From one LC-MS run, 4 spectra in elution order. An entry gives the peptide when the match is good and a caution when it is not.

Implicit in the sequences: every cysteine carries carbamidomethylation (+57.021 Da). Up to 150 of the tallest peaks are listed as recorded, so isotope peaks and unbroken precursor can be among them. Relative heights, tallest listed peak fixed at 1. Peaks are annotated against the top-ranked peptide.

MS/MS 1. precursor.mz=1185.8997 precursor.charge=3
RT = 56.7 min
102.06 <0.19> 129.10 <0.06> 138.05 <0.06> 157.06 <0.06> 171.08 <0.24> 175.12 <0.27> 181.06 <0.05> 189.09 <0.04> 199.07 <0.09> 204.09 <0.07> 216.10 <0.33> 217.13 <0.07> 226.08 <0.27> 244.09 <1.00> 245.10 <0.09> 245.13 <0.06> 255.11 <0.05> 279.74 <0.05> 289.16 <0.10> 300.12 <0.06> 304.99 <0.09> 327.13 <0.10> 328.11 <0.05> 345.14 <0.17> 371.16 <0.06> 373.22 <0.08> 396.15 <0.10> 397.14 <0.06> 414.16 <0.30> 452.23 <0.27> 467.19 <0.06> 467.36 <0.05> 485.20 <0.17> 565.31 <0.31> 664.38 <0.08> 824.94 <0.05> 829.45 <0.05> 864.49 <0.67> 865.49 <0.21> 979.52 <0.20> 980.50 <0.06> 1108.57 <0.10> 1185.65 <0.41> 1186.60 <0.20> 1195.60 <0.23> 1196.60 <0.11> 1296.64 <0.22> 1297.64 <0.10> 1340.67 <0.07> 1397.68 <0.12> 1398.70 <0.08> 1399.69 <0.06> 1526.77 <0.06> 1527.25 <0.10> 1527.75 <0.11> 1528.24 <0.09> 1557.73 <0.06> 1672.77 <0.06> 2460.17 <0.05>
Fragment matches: 175.12 = y1 +R; 289.16 = y2 +N; 452.23 = y3 +Y; 565.31 = y4 +L; 664.38 = y5 +V; 864.49 = y7 +SL; 979.52 = y8 +D; 1108.57 = y9 +E; 1195.60 = y10 +S; 1296.64 = y11 +T; 1397.68 = y12 +T; 1557.73 = y13 +C; 1526.77 = y26 2+; 244.09 = b2 +NE; 345.14 = b3 +T; 226.08 = b2-H2O; 327.13 = b3-H2O; 414.16 = b4-H2O; 485.20 = b5-H2O; 1340.67 = b12-H2O; 216.10 = a2; 171.08 = int(TS-H2O); 189.09 = int(TS); 217.13 = int(PF-CO); 245.13 = int(PF); 373.22 = int(PFK); 102.06 = imm E; 245.10 = b2 isotope; 865.49 = y7 isotope; 1196.60 = y10 isotope; 1297.64 = y11 isotope
Best hit: NETSAPFKERPTPSLNNNCTTSEDSLVLYNR via the M+1 peak
Est. probability: 0.75
Competing matches: NETSAPFKERPTPSLNNN[Deamidated]CTTSEDSLVLYNR, 0.10
Either deamidation, or the instrument picked a heavier isotope.

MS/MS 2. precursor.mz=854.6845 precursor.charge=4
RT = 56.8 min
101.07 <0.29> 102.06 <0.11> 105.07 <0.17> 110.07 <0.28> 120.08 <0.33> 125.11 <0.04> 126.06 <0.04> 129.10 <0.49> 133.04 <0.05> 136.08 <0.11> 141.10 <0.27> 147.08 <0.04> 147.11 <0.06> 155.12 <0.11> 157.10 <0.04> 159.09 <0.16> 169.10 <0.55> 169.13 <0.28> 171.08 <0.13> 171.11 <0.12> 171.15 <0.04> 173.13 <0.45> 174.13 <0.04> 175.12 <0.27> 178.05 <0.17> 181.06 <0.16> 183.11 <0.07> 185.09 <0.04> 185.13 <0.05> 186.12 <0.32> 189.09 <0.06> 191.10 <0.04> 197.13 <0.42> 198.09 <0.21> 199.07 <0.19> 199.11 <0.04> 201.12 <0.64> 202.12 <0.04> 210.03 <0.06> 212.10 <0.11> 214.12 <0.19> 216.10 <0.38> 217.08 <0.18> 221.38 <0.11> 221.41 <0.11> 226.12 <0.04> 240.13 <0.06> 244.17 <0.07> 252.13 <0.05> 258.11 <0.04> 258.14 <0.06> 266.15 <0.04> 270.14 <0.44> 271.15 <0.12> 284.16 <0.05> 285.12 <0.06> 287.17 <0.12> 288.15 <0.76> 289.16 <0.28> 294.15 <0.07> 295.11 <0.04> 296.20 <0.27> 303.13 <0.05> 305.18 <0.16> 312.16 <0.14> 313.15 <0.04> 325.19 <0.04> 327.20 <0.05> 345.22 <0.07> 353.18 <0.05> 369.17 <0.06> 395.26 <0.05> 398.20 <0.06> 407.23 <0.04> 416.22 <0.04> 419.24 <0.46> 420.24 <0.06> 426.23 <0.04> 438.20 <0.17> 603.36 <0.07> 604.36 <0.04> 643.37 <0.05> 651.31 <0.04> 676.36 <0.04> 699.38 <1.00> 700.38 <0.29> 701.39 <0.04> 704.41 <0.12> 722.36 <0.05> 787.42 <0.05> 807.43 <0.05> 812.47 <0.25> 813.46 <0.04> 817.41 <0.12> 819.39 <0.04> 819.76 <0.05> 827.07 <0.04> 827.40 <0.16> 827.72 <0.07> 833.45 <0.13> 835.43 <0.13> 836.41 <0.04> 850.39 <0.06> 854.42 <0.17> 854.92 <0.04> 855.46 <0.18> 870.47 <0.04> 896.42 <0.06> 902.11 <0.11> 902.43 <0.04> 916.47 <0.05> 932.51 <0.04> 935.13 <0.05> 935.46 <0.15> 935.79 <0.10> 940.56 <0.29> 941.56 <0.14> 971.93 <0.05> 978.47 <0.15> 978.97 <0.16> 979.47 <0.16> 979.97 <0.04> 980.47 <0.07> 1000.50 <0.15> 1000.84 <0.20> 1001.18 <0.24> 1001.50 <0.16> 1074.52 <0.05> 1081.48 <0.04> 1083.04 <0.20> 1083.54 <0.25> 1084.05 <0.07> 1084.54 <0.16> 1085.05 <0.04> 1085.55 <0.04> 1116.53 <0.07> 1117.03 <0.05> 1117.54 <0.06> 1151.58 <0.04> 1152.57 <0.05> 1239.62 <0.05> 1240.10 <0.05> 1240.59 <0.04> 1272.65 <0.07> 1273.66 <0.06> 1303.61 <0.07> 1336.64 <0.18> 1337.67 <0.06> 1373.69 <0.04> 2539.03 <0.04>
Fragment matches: 175.12 = y1 +R; 345.22 = y3 +GL; 699.38 = y7; 812.47 = y8 +I; 940.56 = y9 +K; 787.42 = y16 2+; 1083.04 = y21 2+; 722.36 = y21 3+; 1151.58 = y22 2+ +H; 902.11 = y26 3+; 935.13 = y27 3+ +V; 1000.50 = y29 3+ +PV; 201.12 = b2 +LS; 288.15 = b3 +S; 416.22 = b4 +Q; 1074.52 = y21-NH3 2+; 183.11 = b2-H2O; 270.14 = b3-H2O; 398.20 = b4-H2O; 173.13 = a2; 226.12 = int(PGA); 240.13 = int(GTV-H2O); 258.11 = int(GAE); 258.14 = int(GTV); 285.12 = int(SSQ-H2O); 296.20 = int(PVV); 303.13 = int(SSQ); 313.15 = int(SQP); 325.19 = int(QPV); 395.26 = int(PVVV); 101.07 = imm Q; 102.06 = imm E; 110.07 = imm H; 136.08 = imm Y; 174.13 = a2 isotope; 202.12 = b2 isotope; 271.15 = b3-H2O isotope; 289.16 = b3 isotope; 700.38 = y7 isotope; 701.39 = y7 2nd isotope; 813.46 = y8 isotope; 935.46 = y27 3+ isotope; 935.79 = y27 3+ 2nd isotope; 941.56 = y9 isotope; 1000.84 = y29 3+ isotope; 1083.54 = y21 2+ isotope; 1084.05 = y21 2+ 2nd isotope; 1084.54 = y21 2+ 3rd isotope
Best hit: LSSQPVVVESSHPYTDDTSTSGTVKIPGAEGLR via the M+1 peak
Est. probability: 0.90

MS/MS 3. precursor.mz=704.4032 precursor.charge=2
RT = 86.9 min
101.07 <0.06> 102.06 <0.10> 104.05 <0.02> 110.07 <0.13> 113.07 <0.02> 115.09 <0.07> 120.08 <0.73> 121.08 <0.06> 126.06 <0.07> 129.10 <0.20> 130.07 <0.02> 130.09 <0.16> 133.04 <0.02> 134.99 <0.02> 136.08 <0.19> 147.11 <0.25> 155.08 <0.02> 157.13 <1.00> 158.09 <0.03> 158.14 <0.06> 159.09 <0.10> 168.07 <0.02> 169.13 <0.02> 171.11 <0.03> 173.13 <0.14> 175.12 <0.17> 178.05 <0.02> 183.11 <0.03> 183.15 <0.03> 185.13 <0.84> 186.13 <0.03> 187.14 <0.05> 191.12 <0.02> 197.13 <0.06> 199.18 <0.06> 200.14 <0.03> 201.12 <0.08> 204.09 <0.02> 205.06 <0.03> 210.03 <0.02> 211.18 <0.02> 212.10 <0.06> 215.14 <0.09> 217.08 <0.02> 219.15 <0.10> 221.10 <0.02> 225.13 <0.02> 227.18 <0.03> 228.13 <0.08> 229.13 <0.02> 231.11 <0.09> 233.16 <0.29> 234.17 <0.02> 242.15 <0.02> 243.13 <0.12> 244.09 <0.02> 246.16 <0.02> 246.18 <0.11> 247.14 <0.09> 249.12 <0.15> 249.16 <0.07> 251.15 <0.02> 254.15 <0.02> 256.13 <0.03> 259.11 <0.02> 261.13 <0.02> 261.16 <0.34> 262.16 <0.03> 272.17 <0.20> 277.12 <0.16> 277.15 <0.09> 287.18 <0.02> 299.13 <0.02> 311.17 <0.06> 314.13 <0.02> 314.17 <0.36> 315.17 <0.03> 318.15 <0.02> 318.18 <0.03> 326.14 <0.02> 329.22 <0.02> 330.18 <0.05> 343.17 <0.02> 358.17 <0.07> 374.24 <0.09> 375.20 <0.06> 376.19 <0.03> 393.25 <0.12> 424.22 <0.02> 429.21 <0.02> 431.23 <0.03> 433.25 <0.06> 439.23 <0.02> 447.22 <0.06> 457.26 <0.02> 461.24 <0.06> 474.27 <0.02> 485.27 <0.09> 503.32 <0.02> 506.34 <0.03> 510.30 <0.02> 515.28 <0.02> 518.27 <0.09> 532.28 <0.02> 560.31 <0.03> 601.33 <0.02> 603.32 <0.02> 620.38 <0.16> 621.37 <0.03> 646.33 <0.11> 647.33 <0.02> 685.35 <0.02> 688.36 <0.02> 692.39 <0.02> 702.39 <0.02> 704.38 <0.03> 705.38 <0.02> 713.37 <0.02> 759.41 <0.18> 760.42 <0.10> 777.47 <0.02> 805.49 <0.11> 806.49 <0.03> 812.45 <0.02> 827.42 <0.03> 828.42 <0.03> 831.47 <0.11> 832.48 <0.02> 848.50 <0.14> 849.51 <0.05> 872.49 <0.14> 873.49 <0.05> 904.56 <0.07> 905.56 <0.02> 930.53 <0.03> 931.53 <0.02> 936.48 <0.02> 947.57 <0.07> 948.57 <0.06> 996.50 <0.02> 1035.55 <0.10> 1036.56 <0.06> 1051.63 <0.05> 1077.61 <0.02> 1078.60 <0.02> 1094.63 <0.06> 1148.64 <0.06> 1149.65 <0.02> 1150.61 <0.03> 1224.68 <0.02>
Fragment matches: 147.11 = y1 +K; 246.18 = y2 +V; 393.25 = y3 +F; 506.34 = y4 +L; 777.47 = y6 +RN[Deamidated]; 848.50 = y7 +A; 947.57 = y8 +V; 1094.63 = y9 +F; 185.13 = b2 +AL; 314.17 = b3 +E; 461.24 = b4 +F; 560.31 = b5 +V; 129.10 = y1-H2O; 130.09 = y1-NH3; 831.47 = y7-NH3; 1077.61 = y9-NH3; 157.13 = a2; 433.25 = a4; 171.11 = int(VA); 215.14 = int(LE-CO); 219.15 = int(FV-CO); 243.13 = int(LE); 247.14 = int(FV); 249.12 = int(EF-CO); 259.11 = int(EF-H2O); 277.12 = int(EF); 318.18 = int(FVA); 358.17 = int(EFV-H2O); 376.19 = int(EFV); 447.22 = int(EFVA); 102.06 = imm E; 120.08 = imm F; 121.08 = imm F isotope; 158.14 = a2 isotope; 315.17 = b3 isotope; 832.48 = y7-NH3 isotope; 849.51 = y7 isotope; 948.57 = y8 isotope
Best hit: ALEFVARN[Deamidated]LFVK
Est. probability: 0.60
Competing matches: ALEFVAR[Deamidated]NLFVK, 0.40
The site of the modification is ambiguous.
Further peaks fit a co-eluting peptide: LFLYLLQSGQAR (2+), giving 175.12 = y1; 246.16 = y2; 261.16 = b2; 374.24 = b3; 431.23 = y4; 518.27 = y5; 646.33 = y6; 759.41 = y7; 872.49 = y8; 1035.55 = y9; 1148.64 = y10

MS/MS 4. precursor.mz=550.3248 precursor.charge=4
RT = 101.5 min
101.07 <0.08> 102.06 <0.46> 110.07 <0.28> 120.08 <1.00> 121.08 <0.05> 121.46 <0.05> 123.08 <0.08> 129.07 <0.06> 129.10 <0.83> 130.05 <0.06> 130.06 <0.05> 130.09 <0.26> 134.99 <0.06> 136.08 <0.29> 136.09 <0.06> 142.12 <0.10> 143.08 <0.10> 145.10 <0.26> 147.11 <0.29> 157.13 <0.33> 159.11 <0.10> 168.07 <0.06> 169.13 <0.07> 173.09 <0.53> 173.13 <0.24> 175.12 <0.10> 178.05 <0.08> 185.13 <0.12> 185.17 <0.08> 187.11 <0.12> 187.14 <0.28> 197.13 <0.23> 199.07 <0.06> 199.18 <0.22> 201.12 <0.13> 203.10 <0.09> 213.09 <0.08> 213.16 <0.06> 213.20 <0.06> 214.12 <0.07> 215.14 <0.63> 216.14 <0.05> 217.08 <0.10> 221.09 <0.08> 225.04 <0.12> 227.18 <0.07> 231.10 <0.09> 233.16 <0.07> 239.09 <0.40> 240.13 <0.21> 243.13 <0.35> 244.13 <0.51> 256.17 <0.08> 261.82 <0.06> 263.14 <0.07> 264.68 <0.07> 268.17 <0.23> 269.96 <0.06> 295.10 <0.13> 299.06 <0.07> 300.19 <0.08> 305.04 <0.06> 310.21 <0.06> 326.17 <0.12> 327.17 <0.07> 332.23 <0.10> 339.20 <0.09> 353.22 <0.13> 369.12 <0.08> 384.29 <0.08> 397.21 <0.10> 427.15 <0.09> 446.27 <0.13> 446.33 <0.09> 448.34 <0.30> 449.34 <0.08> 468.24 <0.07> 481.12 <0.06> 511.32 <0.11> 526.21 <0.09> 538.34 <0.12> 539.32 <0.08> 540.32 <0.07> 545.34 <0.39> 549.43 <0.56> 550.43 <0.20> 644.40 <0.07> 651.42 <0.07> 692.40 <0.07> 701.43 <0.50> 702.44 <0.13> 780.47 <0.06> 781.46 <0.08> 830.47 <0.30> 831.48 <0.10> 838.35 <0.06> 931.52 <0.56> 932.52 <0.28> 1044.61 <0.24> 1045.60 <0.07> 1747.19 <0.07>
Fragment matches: 147.11 = y1 +K; 332.23 = y3 +GK; 446.27 = y4 +N; 545.34 = y5 +V; 701.43 = y7 +GV; 830.47 = y8 +E; 931.52 = y9 +T; 1044.61 = y10 +L; 129.10 = y1-H2O; 130.09 = y1-NH3; 692.40 = y14-NH3 2+; 240.13 = b2-NH3; 327.17 = b3-NH3; 538.34 = b5-H2O; 539.32 = b5-NH3; 651.42 = b6-H2O; 780.47 = b7-H2O; 101.07 = a1; 244.13 = int(TAA); 256.17 = int(AAL); 102.06 = imm E; 702.44 = y7 isotope; 831.48 = y8 isotope; 932.52 = y9 isotope
Best hit: QKSVLLELTAALTEGVVNGKK
Est. probability: 0.90

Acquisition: Organism: Homo sapiens. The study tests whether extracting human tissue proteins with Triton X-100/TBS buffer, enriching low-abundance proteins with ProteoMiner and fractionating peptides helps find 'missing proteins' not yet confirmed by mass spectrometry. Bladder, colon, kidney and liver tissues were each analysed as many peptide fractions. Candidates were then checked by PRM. Proteins were cut into peptides with trypsin. Fragmentation | HCD.